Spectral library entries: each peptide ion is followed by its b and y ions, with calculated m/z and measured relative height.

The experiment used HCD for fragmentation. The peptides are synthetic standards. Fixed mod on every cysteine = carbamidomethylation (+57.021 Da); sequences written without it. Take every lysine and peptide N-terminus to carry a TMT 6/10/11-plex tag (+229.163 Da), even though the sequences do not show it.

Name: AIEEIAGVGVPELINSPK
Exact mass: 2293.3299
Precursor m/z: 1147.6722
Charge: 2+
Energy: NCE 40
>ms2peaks
301.21/43 (b(1))
376.28/19 (y(1))
414.29/28 (b(2))
473.33/90 (y(2))
543.33/42 (b(3))
560.36/27 (y(3))
672.38/100 (b(4))
674.40/32 (y(4))
785.46/50 (b(5))
787.49/12 (y(5))
856.50/37 (b(6))
900.57/8 (y(6))
913.52/53 (b(7))
1012.59/26 (b(8))
1029.61/2 (y(7))
1069.61/45 (b(9))
1126.67/33 (y(8))
1168.68/19 (b(10))
1225.74/2 (y(9))
1265.73/2 (b(11))
1282.76/7 (y(10))
1381.83/1 (y(11))
1394.77/2 (b(12))
1438.85/4 (y(12))
1509.88/3 (y(13))

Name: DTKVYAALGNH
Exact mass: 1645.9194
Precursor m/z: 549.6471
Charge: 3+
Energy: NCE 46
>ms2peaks
156.08/100 (y(1))
270.12/6 (y(2))
327.14/5 (y(3))
345.20/18 (b(1))
402.26/19 (b(3)(2+))
446.24/6 (b(2))
451.79/41 (b(4)(2+))
533.32/76 (b(5)(2+))
568.84/80 (b(6)(2+))
604.36/46 (b(7)(2+))
660.90/6 (b(8)(2+))
689.41/4 (b(9)(2+))
803.50/3 (b(3))
902.57/3 (b(4))
1065.63/2 (b(5))
1136.67/2 (b(6))

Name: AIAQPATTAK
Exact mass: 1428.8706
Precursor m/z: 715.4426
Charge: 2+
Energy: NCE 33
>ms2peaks
301.21/29 (b(1))
376.28/33 (y(1))
414.29/33 (b(2))
447.31/11 (y(2))
485.33/33 (b(3))
548.36/14 (y(3))
613.39/87 (b(4))
649.41/7 (y(4))
817.50/100 (y(6))
945.56/12 (y(7))
1016.59/24 (y(8))
1129.68/12 (y(9))

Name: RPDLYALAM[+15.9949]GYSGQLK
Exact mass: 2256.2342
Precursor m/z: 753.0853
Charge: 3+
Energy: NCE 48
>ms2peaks
299.68/100 (b(3)(2+))
356.22/18 (b(4)(2+))
376.28/79 (y(1))
386.27/25 (b(1))
437.75/38 (b(5)(2+))
473.27/46 (b(6)(2+))
483.32/3 (b(2))
489.36/25 (y(2))
529.81/17 (b(7)(2+))
565.33/8 (b(8)(2+))
598.35/34 (b(3))
617.42/5 (y(3))
674.44/9 (y(4))
711.44/7 (b(4))
761.47/8 (y(5))
874.50/11 (b(5))
945.54/13 (b(6))
1058.62/3 (b(7))
1129.66/3 (b(8))

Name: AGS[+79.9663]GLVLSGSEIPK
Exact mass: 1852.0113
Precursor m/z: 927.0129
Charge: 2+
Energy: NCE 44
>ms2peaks
301.21/22 (b(1))
358.23/16 (b(2))
376.28/42 (y(1))
473.33/100 (y(2))
586.41/5 (y(3))
695.33/4 (b(5))
946.54/3 (y(7))

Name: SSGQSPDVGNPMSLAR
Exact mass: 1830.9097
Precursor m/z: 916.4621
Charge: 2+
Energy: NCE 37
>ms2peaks
175.12/52 (y(1))
246.16/7 (y(2))
317.20/26 (b(1))
404.23/16 (b(2))
461.26/16 (b(3))
577.31/2 (y(5))
589.31/46 (b(4))
674.37/30 (y(6))
676.35/46 (b(5))
773.40/1 (b(6))
788.41/6 (y(7))
845.43/20 (y(8))
888.43/71 (b(7))
944.50/100 (y(9))
987.49/14 (b(8))
1044.52/11 (b(9))
1059.53/6 (y(10))
1156.58/37 (y(11))
1158.56/36 (b(10))
1243.61/18 (y(12))
1255.61/1 (b(11))
1371.67/3 (y(13))
1386.65/7 (b(12))
1428.69/11 (y(14))
1515.72/12 (y(15))
1586.77/2 (b(14))
1657.81/10 (b(15))

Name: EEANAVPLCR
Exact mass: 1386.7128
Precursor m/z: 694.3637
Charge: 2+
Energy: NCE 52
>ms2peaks
175.12/87 (y(1))
335.15/17 (y(2))
359.21/62 (b(1))
448.23/3 (y(3))
488.26/66 (b(2))
545.29/21 (y(4))
559.29/54 (b(3))
644.35/4 (y(5))
673.34/100 (b(4))
715.39/2 (y(6))
744.37/28 (b(5))
829.43/1 (y(7))
843.44/2 (b(6))
900.47/2 (y(8))
1029.51/1 (y(9))

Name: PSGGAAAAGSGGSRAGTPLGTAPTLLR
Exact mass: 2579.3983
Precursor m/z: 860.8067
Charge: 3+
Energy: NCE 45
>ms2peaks
175.12/100 (y(1))
288.20/12 (y(2))
327.22/1 (b(1))
401.29/9 (y(3))
414.26/12 (b(2))
471.28/7 (b(3))
502.33/2 (y(4))
528.30/21 (b(4))
599.34/40 (b(5))
657.34/5 (b(14)(2+))
670.37/66 (b(6))
712.42/2 (y(14)(2+))
721.37/3 (b(16)(2+))
741.41/49 (b(7))
771.47/7 (y(7))
771.89/14 (b(17)(2+))
812.45/25 (b(8))
820.42/2 (b(18)(2+))
828.49/27 (y(8))
869.47/17 (b(9))
876.96/6 (b(19)(2+))
884.99/2 (y(19)(2+))
905.47/13 (b(20)(2+))
941.58/11 (y(9))
956.00/15 (b(21)(2+))
956.50/20 (b(10))
991.52/7 (b(22)(2+))
1013.52/7 (b(11))
1038.63/49 (y(10))
1070.54/5 (b(12))
1084.08/2 (y(25)(2+))
1090.57/3 (b(24)(2+))
1127.60/6 (y(26)(2+))
1139.68/3 (y(11))
1157.57/3 (b(13))
1196.70/16 (y(12))
1203.65/7 (b(26)(2+))
1267.74/17 (y(13))
1752.92/4 (b(19))

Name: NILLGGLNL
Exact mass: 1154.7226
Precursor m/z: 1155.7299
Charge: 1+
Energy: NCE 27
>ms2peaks
344.21/15 (b(1))
457.30/44 (b(2))
570.38/89 (b(3))
586.36/4 (y(6))
683.47/100 (b(4))
699.44/5 (y(7))
740.49/34 (b(5))
797.51/32 (b(6))
910.59/67 (b(7))
1024.64/52 (b(8))

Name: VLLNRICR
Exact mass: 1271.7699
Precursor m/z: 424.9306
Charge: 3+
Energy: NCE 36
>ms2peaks
175.12/61 (y(1))
224.62/2 (y(3)(2+))
302.67/5 (y(4)(2+))
329.24/66 (b(1))
335.15/39 (y(2))
359.69/4 (y(5)(2+))
413.28/33 (b(5)(2+))
416.23/7 (y(6)(2+))
442.32/100 (b(2))
448.23/36 (y(3))
469.82/6 (b(6)(2+))
472.78/30 (y(7)(2+))
549.84/14 (b(7)(2+))
555.41/26 (b(3))
669.45/9 (b(4))
718.38/2 (y(5))
831.46/4 (y(6))
944.55/4 (y(7))

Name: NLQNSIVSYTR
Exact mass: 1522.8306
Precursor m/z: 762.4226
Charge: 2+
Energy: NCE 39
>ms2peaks
175.12/82 (y(1))
276.17/14 (y(2))
344.21/100 (b(1))
439.23/12 (y(3))
457.30/48 (b(2))
526.26/26 (y(4))
585.36/37 (b(3))
625.33/21 (y(5))
699.40/30 (b(4))
738.41/16 (y(6))
786.43/60 (b(5))
825.45/21 (y(7))
899.51/44 (b(6))
939.49/34 (y(8))
998.58/20 (b(7))
1067.55/34 (y(9))
1085.62/14 (b(8))
1180.63/26 (y(10))

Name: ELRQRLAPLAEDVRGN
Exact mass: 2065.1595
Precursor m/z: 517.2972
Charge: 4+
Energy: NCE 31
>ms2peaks
359.21/19 (b(1))
366.23/8 (b(7)(3+))
398.58/8 (b(8)(3+))
436.28/19 (b(9)(3+))
445.25/31 (y(4))
459.96/19 (b(10)(3+))
502.97/15 (b(11)(3+))
541.31/100 (b(12)(3+))
560.28/12 (y(5))
569.99/35 (y(15)(3+))
689.32/8 (y(6))
760.36/8 (y(7))

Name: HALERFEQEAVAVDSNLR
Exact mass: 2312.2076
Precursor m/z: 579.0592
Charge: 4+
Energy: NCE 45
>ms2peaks
175.12/51 (y(1))
184.12/4 (b(1)(2+))
219.64/2 (b(2)(2+))
276.18/1 (b(3)(2+))
288.20/9 (y(2))
340.70/2 (b(4)(2+))
367.23/29 (b(1))
371.54/3 (b(7)(3+))
402.25/6 (y(3))
414.23/4 (b(8)(3+))
418.75/15 (b(5)(2+))
438.27/17 (b(2))
489.28/77 (y(4))
492.28/6 (b(6)(2+))
551.35/10 (b(3))
556.81/54 (b(7)(2+))
604.30/71 (y(5))
620.84/51 (b(8)(2+))
680.39/9 (b(4))
685.36/100 (b(9)(2+))
703.37/33 (y(6))
720.88/37 (b(10)(2+))
770.41/7 (b(11)(2+))
774.41/44 (y(7))
836.49/2 (b(5))
873.48/10 (y(8))
944.52/2 (y(9))
956.49/2 (b(15)(2+))
1369.71/4 (b(9))

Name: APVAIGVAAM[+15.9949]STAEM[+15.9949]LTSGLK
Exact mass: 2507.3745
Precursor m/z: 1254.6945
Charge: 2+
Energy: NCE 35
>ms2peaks
301.21/97 (b(1))
376.28/92 (y(1))
398.26/5 (b(2))
489.36/18 (y(2))
497.33/42 (b(3))
546.38/45 (y(3))
568.37/100 (b(4))
633.41/50 (y(4))
681.45/87 (b(5))
734.46/39 (y(5))
738.47/53 (b(6))
837.54/66 (b(7))
847.55/26 (y(6))
908.58/45 (b(8))
979.61/32 (b(9))
994.58/13 (y(7))
1123.62/11 (y(8))
1126.65/8 (b(10))
1194.66/16 (y(9))
1213.68/24 (b(11))
1295.71/8 (y(10))
1382.74/13 (y(11))
1529.78/8 (y(12))
1671.85/8 (y(14))
1827.94/8 (y(16))